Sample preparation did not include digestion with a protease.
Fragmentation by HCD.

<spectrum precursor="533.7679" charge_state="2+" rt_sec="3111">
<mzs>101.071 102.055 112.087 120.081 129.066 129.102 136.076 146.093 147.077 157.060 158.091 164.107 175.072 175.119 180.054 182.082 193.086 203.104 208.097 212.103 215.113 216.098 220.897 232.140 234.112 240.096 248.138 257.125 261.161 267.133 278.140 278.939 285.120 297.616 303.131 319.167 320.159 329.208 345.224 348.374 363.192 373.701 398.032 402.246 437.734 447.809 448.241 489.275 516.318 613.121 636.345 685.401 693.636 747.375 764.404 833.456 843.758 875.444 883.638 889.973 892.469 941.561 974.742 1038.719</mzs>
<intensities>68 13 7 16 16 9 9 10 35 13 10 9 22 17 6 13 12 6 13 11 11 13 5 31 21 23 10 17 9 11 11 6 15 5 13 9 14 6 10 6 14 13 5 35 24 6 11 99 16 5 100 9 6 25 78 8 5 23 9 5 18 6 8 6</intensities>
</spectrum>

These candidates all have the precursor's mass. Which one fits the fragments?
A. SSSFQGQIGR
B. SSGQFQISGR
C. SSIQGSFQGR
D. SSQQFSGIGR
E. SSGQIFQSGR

Select D (SSQQFSGIGR).

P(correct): 0.99
Peaks accounted for: 636.35: y6; 489.28: y5; 764.40: y7; 101.07: imm(Q); 402.25: y4; 147.08: a2; 232.14: y2; 747.38: y7-NH3; 437.73: y8-H2O(2+); 875.44: y8-NH3; 175.07: b2; 892.47: y8; 257.13: int. QQ; 175.12: y1; 120.08: imm(F); 285.12: b3-H2O; 216.10: int. SQ; 373.70: y7-H2O(2+); 303.13: b3; 157.06: b2-H2O; 215.11: y2-NH3; 345.22: y3; 158.09: y1-NH3; 112.09: imm(R-NH3)